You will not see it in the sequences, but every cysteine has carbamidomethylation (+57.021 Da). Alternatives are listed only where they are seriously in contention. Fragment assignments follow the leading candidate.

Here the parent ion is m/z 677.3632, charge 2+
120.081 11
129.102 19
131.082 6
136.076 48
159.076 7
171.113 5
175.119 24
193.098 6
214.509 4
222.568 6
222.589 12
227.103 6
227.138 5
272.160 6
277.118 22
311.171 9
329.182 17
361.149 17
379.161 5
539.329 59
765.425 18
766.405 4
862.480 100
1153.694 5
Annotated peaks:
y1 +R	175.12
y5	539.33
y7 +PE	765.43
y8 +P	862.48
b2 +SA	159.08
b3 +I	272.16
b4 +G	329.18
b4-H2O	311.17
a2	131.08
int. IG	171.11
int. PE	227.10
immonium Y	136.08
Call: SAIGYPPEPPAVR [very high, 99%]
Modified residues: none | Monoisotopic mass: 1352.7089 Da | Intensity explained: 72% | Backbone bonds with an ion: 7 of 12 | Protein match: Probable alpha/beta-glucosidase agdC (SMACR_08332, A0A8S8ZNX0) | Protein positions: 456-468 | Species: Sordaria macrospora | Neutral mass: 1352.712 Da

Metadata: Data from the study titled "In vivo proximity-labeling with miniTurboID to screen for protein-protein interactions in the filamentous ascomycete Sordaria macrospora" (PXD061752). Sample species: Sordaria macrospora. Experimental condition: material: mycelium, biotin affinity-enriched proteins; medium: Biomalt maize medium. Digested with trypsin. The measurements were made on Q Exactive HF. Fragment peaks have been charge-reduced to 1+ wherever their charge could be determined.